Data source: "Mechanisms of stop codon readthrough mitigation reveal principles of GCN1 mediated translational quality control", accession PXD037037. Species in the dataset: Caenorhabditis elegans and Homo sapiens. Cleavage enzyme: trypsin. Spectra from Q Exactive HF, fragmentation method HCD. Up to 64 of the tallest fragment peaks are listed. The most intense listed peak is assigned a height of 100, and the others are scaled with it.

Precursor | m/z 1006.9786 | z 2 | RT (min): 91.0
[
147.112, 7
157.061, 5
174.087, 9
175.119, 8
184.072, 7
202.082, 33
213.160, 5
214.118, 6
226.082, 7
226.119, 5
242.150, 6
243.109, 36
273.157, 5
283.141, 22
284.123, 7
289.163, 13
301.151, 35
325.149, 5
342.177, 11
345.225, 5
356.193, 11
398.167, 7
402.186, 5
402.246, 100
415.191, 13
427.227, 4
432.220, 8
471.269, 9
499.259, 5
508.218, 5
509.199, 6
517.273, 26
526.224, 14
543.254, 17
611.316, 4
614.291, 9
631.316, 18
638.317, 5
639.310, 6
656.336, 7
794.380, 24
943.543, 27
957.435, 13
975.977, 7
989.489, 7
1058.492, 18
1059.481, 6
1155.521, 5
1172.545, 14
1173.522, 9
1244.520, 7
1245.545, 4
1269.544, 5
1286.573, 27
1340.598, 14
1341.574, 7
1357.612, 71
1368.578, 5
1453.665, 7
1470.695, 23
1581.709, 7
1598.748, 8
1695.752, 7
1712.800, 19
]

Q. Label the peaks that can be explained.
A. y4 (402.246), y12 (1357.612), int. NQ (243.109), b3 (301.151), b2 (202.082), y11 (1286.573), y5 (517.273), y7 (794.380), y13 (1470.695), b3-H2O (283.141), y15 (1712.800), y9 (1058.492), y6 (631.316), b5 (543.254), y12-NH3 (1340.598), b5-NH3 (526.224), y8 (957.435), b4 (415.191), int. NQI (356.193), int. VNQ (342.177), a2 (174.087), y6-NH3 (614.291), y14 (1598.748), y13-NH3 (1453.665), b2-H2O (184.072), b3-NH3 (284.123), b4-NH3 (398.167), b6 (656.336), int. VN (214.118), int. QI (242.150), b6-NH3 (639.310), y3 (345.225), y11-NH3 (1269.544), a3 (273.157), int. NQIA (427.227)

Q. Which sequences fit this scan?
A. NSVNQIANNTYYNN[Deamidated]GGRI - 99%

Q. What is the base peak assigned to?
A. Identity of m/z 402.246: y4 - the last 4 residues (GGRI), charge 1+.

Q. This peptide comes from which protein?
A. BTB domain-containing protein (CELE_F46G10.1, Q20476, Caenorhabditis elegans), residues 161 to 178.

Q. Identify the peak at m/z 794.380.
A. What appears at m/z 794.380 is y7, namely the last 7 residues (YNNGGRI), charge 1+.

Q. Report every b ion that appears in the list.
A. b2, b3, b4, b5 and b6.